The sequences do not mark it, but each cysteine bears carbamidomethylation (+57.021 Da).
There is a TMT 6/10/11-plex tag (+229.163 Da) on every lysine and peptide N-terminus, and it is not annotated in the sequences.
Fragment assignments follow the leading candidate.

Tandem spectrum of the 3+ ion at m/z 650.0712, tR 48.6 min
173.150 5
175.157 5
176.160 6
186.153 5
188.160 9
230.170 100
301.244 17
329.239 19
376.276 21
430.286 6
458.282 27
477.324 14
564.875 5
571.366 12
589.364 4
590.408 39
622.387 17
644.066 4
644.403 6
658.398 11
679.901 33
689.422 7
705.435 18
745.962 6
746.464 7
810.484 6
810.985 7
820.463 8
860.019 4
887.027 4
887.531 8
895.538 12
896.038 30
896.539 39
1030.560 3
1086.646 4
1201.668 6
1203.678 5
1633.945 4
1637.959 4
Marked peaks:
  376.28 y1+
  477.32 y2+
  590.41 y3+
  705.44 y4+
  820.46 y5+
  589.36 y6++
  689.42 y8++
  745.96 y9++
  810.48 y10++
  329.24 b1+
  458.28 b2+
  571.37 b3+
  658.40 b4+
  564.88 b6++
  622.39 b7++
  679.90 b8++
  301.24 a1+
  430.29 a2+
  644.07 precursor-H2O+++
  230.17 intact tag
  644.40 precursor-H2O+++ 13C
  746.46 y9++ 13C
  810.99 y10++ 13C
Peptide call: VELSLKDDLTK
Match confidence: 99%
Alternatives: none close
Molecular formula: C79[13C]12H157N16[15N]3O26 | Calculated mass: 1947.1861 Da | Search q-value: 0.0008 | Protein: Filamin-A-interacting protein 1 (Filip1, Q9CS72) | Residues whose order the peaks leave open: none

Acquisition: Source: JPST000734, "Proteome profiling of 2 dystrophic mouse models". The sample is from Mus musculus. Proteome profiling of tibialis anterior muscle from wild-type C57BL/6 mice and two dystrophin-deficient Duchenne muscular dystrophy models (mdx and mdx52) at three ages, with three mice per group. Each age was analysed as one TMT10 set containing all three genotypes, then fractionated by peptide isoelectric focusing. Experimental condition: strain: C57BL/6 background; material: tibialis anterior muscle; health: mixed: healthy and Duchenne muscular dystrophy models; time: 16 weeks of age; multiplexed genotypes: wild type, mdx, mdx52 (3 mice each); fraction: IEF fraction 50. Proteolysis: trypsin. Fragmentation was carried out by HCD, with Q Exactive as the instrument.